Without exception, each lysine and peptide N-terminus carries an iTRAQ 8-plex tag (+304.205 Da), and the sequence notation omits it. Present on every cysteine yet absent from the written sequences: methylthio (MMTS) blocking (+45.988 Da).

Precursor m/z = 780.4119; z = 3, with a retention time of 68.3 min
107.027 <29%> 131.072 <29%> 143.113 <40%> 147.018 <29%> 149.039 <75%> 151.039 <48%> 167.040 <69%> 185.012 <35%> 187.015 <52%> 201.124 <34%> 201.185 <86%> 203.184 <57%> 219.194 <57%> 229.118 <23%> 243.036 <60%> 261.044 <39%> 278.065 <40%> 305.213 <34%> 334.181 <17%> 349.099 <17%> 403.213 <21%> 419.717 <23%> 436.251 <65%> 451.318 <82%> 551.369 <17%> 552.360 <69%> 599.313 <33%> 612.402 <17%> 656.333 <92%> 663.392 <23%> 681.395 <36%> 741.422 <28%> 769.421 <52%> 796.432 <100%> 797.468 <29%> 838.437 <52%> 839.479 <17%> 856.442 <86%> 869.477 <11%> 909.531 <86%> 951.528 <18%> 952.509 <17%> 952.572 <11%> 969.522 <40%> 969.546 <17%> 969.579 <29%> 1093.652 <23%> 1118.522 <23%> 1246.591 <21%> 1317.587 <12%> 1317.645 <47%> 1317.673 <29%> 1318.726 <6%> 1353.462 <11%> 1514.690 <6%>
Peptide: MYGISLCQAILDETK [confident]
Mods: only the fixed ones | Elemental formula: C88[13C]14H171N23[15N]2O30S3 | Precursor error: -2.5 ppm | Explained intensity: 49% | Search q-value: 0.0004 | Protein match: Annexin A1 (ANXA1, P04083) | Position in protein: 318-332 | Order not fixed by the main ion series: D12-E13
Annotated peaks: 796.432 y4, 656.333 b3, 856.442 b5, 909.531 y5, 451.318 y1, 552.360 y2, 436.251 b1, 838.437 b5-H2O, 769.421 b4, 1317.645 b9, 201.124 internal IS, 305.213 cleaved tag, 599.313 b2, 741.422 a4, 229.118 internal LD, 663.392 y3-H2O, 1093.652 y7, 1118.522 b7, 1246.591 b8, 951.528 b6-H2O, 349.099 internal CQA, 952.509 y14 2+, 969.546 b6

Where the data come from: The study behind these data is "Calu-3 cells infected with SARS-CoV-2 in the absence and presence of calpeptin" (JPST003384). Sample source (organism): Homo sapiens. The sample: strain: Calu-3; material: cells. Proteins were cut into peptides with trypsin. The measurements were made on TripleTOF 5600.